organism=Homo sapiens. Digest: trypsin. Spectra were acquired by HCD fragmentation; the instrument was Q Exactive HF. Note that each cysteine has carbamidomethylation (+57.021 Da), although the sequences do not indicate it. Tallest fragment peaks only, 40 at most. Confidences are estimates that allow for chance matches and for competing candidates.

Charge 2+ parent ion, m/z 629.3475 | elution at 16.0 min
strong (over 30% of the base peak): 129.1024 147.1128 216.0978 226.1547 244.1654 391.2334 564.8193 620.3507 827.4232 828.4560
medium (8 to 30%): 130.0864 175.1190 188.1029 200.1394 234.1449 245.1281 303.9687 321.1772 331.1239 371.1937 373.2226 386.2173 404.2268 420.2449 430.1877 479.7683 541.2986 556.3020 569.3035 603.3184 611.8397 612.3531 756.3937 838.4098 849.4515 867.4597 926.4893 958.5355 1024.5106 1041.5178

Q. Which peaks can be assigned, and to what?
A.
- 147.1128: y1
- 391.2334: y3
- 603.3184: y5
- 828.4560: y7
- 564.8193: y10 2+
- 867.4597: b8
- 556.3020: b10 2+
- 129.1024: y1-H2O
- 130.0864: y1-NH3
- 373.2226: y3-H2O
- 849.4515: b8-H2O
- 620.3507: parent-H2O 2+
- 200.1394: int(AK)
- 226.1547: int(KP)
- 245.1281: int(PF)

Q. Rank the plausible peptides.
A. ETAKPKPDPFK (0.99)
Probable second peptide in the scan: NTDVAQSPEAPK (2+, m/z 628.81): b2 216.0978, y2 244.1654, b3 331.1239, y5 541.2986, y7 756.3937, y8 827.4232, y9 926.4893, y10 1041.5178